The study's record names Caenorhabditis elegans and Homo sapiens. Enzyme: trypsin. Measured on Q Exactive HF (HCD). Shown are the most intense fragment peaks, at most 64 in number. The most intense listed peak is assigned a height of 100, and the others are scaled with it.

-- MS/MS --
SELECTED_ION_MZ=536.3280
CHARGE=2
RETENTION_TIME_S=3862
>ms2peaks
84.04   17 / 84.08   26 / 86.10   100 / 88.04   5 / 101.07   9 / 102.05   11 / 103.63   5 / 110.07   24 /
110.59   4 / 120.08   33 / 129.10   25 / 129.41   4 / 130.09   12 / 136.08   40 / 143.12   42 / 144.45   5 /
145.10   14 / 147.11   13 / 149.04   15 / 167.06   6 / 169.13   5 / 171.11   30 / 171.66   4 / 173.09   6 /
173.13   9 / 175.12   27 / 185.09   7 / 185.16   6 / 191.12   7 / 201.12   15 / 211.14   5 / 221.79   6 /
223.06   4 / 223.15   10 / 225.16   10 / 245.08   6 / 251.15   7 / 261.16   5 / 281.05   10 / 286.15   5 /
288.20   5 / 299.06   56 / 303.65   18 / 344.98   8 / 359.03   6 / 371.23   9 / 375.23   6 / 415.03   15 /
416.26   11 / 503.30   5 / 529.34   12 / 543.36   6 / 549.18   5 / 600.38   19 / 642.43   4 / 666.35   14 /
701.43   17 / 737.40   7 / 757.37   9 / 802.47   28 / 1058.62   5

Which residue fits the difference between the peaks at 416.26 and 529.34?
A residue mass of 113.08, that of leucine or isoleucine (L/I), matches the observed gap of 113.08.

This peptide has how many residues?
10 residues long.

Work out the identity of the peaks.
ion	m/z
imm. Q-NH3	84.04
imm. L/I	86.10
imm. Q	101.07
a2	143.12
b2	171.11
y1	175.12
y2-NH3	286.15
b4	371.23
y3	416.26
y4	529.34
y5	600.38
y6	701.43
y7	802.47

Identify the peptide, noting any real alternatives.
GLVTTAIIQR, 0.99
Apparently also in the isolation window: KLEAAEDIAYQLSR/3 at m/z 536.28, with y3 375.23, y4 503.30, y5 666.35, y6 737.40, b7 757.37